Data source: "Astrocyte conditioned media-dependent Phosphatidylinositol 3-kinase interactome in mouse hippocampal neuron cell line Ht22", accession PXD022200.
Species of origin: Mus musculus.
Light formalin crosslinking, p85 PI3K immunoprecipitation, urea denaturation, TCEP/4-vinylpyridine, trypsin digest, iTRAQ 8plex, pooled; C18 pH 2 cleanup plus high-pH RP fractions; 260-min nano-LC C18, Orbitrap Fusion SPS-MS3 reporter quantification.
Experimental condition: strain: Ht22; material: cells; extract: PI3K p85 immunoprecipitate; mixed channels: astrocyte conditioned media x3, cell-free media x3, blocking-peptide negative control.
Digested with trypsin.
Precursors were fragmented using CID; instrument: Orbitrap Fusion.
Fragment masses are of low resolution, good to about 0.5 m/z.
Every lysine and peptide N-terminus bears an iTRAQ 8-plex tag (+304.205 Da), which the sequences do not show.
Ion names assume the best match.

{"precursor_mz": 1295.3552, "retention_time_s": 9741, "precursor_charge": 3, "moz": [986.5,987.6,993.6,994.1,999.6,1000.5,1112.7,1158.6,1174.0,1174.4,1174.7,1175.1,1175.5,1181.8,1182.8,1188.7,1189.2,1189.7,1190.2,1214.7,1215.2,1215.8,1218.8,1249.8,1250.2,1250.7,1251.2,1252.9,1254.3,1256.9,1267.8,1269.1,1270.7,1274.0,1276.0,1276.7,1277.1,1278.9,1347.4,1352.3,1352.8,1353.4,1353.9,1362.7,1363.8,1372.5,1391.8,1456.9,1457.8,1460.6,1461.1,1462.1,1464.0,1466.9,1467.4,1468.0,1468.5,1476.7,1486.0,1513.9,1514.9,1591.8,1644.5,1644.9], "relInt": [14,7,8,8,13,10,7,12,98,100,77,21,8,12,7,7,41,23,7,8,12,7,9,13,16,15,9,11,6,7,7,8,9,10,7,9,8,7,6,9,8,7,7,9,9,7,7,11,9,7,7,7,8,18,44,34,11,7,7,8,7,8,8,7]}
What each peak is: 1181.8 -> y7, 1456.9 -> y9, 1270.7 -> b7, 1513.9 -> b9, 993.6 -> b13++, 1214.7 -> b17++, 1352.3 -> b19++, 1182.8 -> y7 M+1, 1514.9 -> b9 M+1
Assignment: RPLWLNWENPDIM(ox)SELLFQNNEIIFK
P(correct): 40%
Measured neutral mass: 3883.044 Da